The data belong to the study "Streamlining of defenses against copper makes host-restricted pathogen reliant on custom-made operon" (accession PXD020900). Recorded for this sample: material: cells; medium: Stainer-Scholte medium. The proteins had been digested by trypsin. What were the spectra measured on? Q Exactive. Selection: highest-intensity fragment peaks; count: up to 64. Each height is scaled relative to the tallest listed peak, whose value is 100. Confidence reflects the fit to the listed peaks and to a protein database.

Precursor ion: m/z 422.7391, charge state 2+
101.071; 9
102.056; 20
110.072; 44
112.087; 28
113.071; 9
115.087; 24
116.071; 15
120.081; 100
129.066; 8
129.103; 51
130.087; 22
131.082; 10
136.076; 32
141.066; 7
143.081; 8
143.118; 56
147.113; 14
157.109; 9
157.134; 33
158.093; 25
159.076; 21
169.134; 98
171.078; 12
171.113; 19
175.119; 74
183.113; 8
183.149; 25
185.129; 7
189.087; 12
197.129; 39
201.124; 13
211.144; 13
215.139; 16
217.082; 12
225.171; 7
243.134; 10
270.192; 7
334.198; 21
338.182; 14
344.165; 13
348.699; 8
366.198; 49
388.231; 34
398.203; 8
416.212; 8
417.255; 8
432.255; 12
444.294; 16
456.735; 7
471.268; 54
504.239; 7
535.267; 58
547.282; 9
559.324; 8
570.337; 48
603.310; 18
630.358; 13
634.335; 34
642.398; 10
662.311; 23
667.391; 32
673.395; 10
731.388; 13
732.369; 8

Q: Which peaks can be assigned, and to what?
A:
175.119 y1
388.231 y4
535.267 y5
634.335 y6
731.388 y7
366.198 y7^2+
211.144 b2
157.109 y1-H2O
158.093 y1-NH3
471.268 y5-CH4SO
570.337 y6-CH4SO
667.391 y7-CH4SO
334.198 y7-CH4SO^2+
183.149 a2
344.165 internal PVM(+15.99)
112.087 immonium R-NH3

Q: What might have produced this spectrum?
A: {"IPVM(+15.99)AAAR": "99%"}